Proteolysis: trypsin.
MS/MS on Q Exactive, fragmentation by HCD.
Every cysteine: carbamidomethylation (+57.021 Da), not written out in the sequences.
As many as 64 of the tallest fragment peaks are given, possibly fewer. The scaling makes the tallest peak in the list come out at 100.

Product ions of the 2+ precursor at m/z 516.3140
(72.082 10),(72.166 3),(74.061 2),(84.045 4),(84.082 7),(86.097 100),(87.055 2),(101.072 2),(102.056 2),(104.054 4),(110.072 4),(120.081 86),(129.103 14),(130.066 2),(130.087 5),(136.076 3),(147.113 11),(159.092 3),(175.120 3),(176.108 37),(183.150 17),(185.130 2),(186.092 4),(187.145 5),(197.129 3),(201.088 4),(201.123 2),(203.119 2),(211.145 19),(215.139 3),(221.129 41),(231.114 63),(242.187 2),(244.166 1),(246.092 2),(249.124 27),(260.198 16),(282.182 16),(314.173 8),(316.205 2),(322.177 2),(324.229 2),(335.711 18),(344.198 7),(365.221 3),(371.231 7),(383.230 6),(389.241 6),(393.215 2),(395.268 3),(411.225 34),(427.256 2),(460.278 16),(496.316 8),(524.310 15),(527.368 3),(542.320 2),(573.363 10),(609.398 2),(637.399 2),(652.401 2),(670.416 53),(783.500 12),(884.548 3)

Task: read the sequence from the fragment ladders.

Converting the precursor at m/z 516.3140 (2+) to neutral mass gives 1030.613 Da.

Here is the y series, read from the C-terminus and starting from water plus a proton (19.018):
y1 147.113: +128.095 = K
y2 260.198: +113.085 = L/I
y3 389.241: +129.043 = E
y4 460.278: +71.037 = A
y5 573.363: +113.085 = L/I
y6 670.416: +97.053 = P
y7 783.500: +113.084 = L/I
y8 884.548: +101.048 = T
Delta mass, final y ion to intact peptide (MH+): 147.07 = F

This spectrum was matched to FTLPLAELK, which has a computed mass of 1030.606 Da. The mass differences alone cannot distinguish L from I.

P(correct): 0.99
Matched peaks: {"74.061": "imm(T)", "84.045": "imm(E-H2O)", "84.082": "imm(K-NH3)", "86.097": "imm(L/I)", "102.056": "imm(E)", "120.081": "imm(F)", "129.103": "y1-H2O", "130.087": "y1-NH3", "147.113": "y1", "183.150": "internal-LP-CO", "185.130": "internal-LA", "187.145": "internal-TL-CO", "197.129": "internal-TL-H2O", "201.088": "internal-AE", "211.145": "internal-LP", "215.139": "internal-TL", "221.129": "a2", "231.114": "b2-H2O", "242.187": "y2-H2O", "249.124": "b2", "260.198": "y2", "282.182": "internal-PLA", "314.173": "internal-LAE", "324.229": "internal-LPL", "335.711": "y6^2", "344.198": "b3-H2O", "371.231": "y3-H2O", "389.241": "y3", "395.268": "internal-LPLA", "411.225": "internal-PLAE", "427.256": "internal-LAEL", "460.278": "y4", "524.310": "internal-PLAEL", "573.363": "y5", "652.401": "y6-H2O", "670.416": "y6", "783.500": "y7", "884.548": "y8"}